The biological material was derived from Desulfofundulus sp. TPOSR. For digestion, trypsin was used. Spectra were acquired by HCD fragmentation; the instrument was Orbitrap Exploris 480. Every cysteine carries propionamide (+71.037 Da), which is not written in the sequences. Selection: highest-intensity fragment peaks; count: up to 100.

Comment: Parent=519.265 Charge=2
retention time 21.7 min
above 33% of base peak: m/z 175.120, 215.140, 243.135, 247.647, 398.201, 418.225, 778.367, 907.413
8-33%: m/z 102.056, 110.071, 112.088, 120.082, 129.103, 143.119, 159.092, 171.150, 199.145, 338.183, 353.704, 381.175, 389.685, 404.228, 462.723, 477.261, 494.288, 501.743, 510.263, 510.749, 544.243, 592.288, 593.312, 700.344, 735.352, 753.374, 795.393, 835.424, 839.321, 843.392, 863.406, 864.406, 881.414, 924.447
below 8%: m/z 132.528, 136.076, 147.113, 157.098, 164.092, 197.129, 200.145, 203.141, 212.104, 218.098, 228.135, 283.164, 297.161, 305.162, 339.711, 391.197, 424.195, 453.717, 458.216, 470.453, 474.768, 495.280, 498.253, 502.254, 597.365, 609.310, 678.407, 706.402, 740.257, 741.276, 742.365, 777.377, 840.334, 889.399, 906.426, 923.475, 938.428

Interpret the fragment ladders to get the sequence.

The neutral mass calculated from the precursor m/z 519.265 and charge 2+ is 1036.515 Da.

Stepping through the y ions from the C-terminus, beginning from water plus a proton (19.018):
y1 175.120: +156.102 = R
y2 338.183: +163.063 = Y
y3 494.288: +156.105 = R
y4 609.310: +115.022 = D
y5 795.393: +186.083 = W
Last y -> MH+ (whole peptide): 242.13 = perhaps E + L/I, or K + N (order unknown)

b ions read from the N-terminal end; the starting point is a proton (1.007):
b2 243.135: +242.128 = perhaps E + L/I, or K + N (order unknown)
b4 544.243: +301.108 = perhaps D + W (order unknown)
b5 700.344: +156.101 = R
b6 863.406: +163.062 = Y
From the final b ion to the full peptide (MH+, water subtracted): 156.11 = R

Partial sequence: (242.128 Da)WDRYR.

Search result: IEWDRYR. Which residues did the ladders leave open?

242.128 Da is IE, whose residues add up to 242.127.
The peptide's calculated mass is 1036.509 Da.

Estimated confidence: 0.99
Fragment annotation: 102.056 Imm-E | 112.088 Imm-R-NH3 | 136.076 Imm-Y | 159.092 Imm-W | 175.120 y1 | 215.140 a2 | 243.135 b2 | 305.162 y4(2+) | 338.183 y2 | 389.685 y5-NH3(2+) | 398.201 y5(2+) | 453.717 y6-H2O(2+) | 458.216 internal WDR | 462.723 y6(2+) | 477.261 y3-NH3 | 494.288 y3 | 510.263 precursor-H2O(2+) | 510.749 precursor-NH3(2+) | 544.243 b4 | 592.288 y4-NH3 | 609.310 y4 | 700.344 b5 | 777.377 y5-H2O | 778.367 y5-NH3 | 795.393 y5 | 863.406 b6 | 906.426 y6-H2O | 907.413 y6-NH3